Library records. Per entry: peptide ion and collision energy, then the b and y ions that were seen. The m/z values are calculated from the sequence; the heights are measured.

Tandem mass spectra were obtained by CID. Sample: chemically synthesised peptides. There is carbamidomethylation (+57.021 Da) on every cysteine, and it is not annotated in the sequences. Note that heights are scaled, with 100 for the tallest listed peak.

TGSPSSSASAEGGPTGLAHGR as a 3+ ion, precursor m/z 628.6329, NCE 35
185.103 : 1 <y3^2>,
232.140 : 1 <y2>,
246.108 : 5 <b3>,
277.164 : 2 <y5^2>,
305.675 : 3 <y6^2>,
343.161 : 3 <b4>,
356.198 : 1 <y7^2>,
369.199 : 6 <y3>,
404.725 : 10 <y8^2>,
430.193 : 3 <b5>,
433.236 : 3 <y9^2>,
461.746 : 19 <y10^2>,
526.268 : 2 <y11^2>,
553.320 : 8 <y5>,
561.786 : 25 <y12^2>,
605.302 : 13 <y13^2>,
610.342 : 100 <y6>,
640.821 : 1 <y14^2>,
675.294 : 1 <b8>,
684.337 : 4 <y15^2>,
711.390 : 4 <y7>,
771.369 : 8 <y17^2>,
808.442 : 5 <y8>,
819.895 : 71 <y18^2>,
863.411 : 9 <y19^2>,
865.464 : 3 <y9>,
891.922 : 1 <y20^2>,
922.485 : 3 <y10>,
962.406 : 2 <b11>,
1019.428 : 2 <b12>,
1076.449 : 1 <b13>,
1444.655 : 1 <b17>

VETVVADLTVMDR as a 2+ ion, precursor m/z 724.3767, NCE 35
229.118 : 4 <b2>,
290.146 : 8 <y2>,
330.166 : 8 <b3>,
367.697 : 1 <y6^2>,
421.186 : 34 <y3>,
425.210 : 1 <y7^2>,
429.234 : 15 <b4>,
510.263 : 21 <y9^2>,
520.255 : 39 <y4>,
528.303 : 19 <b5>,
559.797 : 1 <y10^2>,
599.340 : 19 <b6>,
610.321 : 9 <y11^2>,
621.302 : 42 <y5>,
674.842 : 4 <y12^2>,
714.367 : 18 <b7>,
734.387 : 17 <y6>,
827.451 : 14 <b8>,
849.413 : 59 <y7>,
920.451 : 100 <y8>,
928.499 : 15 <b9>,
1019.519 : 65 <y9>,
1027.567 : 8 <b10>,
1118.587 : 12 <y10>,
1158.608 : 6 <b11>,
1219.635 : 22 <y11>,
1273.634 : 3 <b12>

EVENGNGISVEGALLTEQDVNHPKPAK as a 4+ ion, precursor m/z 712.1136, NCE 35
222.152 : 1 <y4^2>,
226.475 : 3 <y6^3>,
229.118 : 3 <b2>,
270.679 : 1 <y5^2>,
297.512 : 2 <y8^3>,
315.203 : 1 <y3>,
339.208 : 1 <y6^2>,
358.161 : 2 <b3>,
396.230 : 1 <y7^2>,
421.554 : 1 <y11^3>,
443.298 : 1 <y4>,
445.764 : 3 <y8^2>,
455.237 : 4 <y12^3>,
472.204 : 2 <b4>,
492.932 : 4 <y13^3>,
503.277 : 2 <y9^2>,
529.225 : 1 <b5>,
530.626 : 4 <y14^3>,
540.350 : 5 <y5>,
554.305 : 2 <y15^3>,
567.307 : 14 <y10^2>,
573.313 : 6 <y16^3>,
616.327 : 11 <y17^3>,
631.828 : 15 <y11^2>,
643.268 : 5 <b6>,
677.409 : 4 <y6>,
682.352 : 100 <y12^2>,
700.290 : 9 <b7>,
735.062 : 48 <y21^3>,
738.894 : 71 <y13^2>,
791.452 : 1 <y7>,
795.436 : 44 <y14^2>,
813.374 : 8 <b8>,
830.098 : 65 <y24^3>,
830.954 : 50 <y15^2>,
844.417 : 1 <b24^3>,
873.112 : 56 <y25^3>,
890.521 : 1 <y8>,
900.406 : 4 <b9>,
900.447 : 4 <b26^3>,
906.135 : 2 <y26^3>,
999.474 : 3 <b10>,
1005.548 : 1 <y9>,
1128.517 : 1 <b11>,
1185.538 : 2 <b12>,
1202.075 : 1 <b23^2>,
1244.643 : 1 <y24^2>,
1256.575 : 4 <b13>,
1369.659 : 1 <b14>,
1482.743 : 1 <b15>,
1583.791 : 1 <b16>

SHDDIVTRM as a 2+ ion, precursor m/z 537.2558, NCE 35
225.098 : 56 <b2>,
228.080 : 1 <b4^2>,
306.159 : 5 <y2>,
310.183 : 1 <y5^2>,
334.156 : 3 <b6^2>,
340.125 : 16 <b3>,
367.697 : 1 <y6^2>,
407.207 : 18 <y3>,
425.210 : 1 <y7^2>,
455.152 : 20 <b4>,
462.730 : 100 <b8^2>,
493.740 : 35 <y8^2>,
506.276 : 42 <y4>,
568.236 : 17 <b5>,
619.360 : 23 <y5>,
667.305 : 10 <b6>,
734.387 : 36 <y6>,
768.352 : 3 <b7>,
849.413 : 97 <y7>,
924.453 : 2 <b8>,
986.472 : 1 <y8>

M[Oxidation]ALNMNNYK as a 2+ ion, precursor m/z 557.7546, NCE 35
219.080 : 24 <b2>,
269.635 : 1 <y4^2>,
310.176 : 9 <y2>,
332.164 : 38 <b3>,
335.155 : 1 <y5^2>,
392.176 : 1 <y6^2>,
424.219 : 7 <y3>,
446.207 : 11 <b4>,
448.718 : 6 <y7^2>,
484.237 : 2 <y8^2>,
538.262 : 27 <y4>,
577.247 : 10 <b5>,
669.302 : 32 <y5>,
691.290 : 3 <b6>,
783.345 : 100 <y6>,
805.333 : 4 <b7>,
896.429 : 52 <y7>,
967.467 : 7 <y8>,
968.396 : 6 <b8>

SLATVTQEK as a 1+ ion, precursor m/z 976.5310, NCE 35
276.155 : 1 <y2>,
373.208 : 7 <b4>,
404.214 : 9 <y3>,
472.277 : 7 <b5>,
505.262 : 100 <y4>,
573.324 : 6 <b6>,
604.330 : 25 <y5>,
701.383 : 6 <b7>,
705.378 : 45 <y6>,
776.415 : 47 <y7>,
830.425 : 23 <b8>,
889.499 : 3 <y8>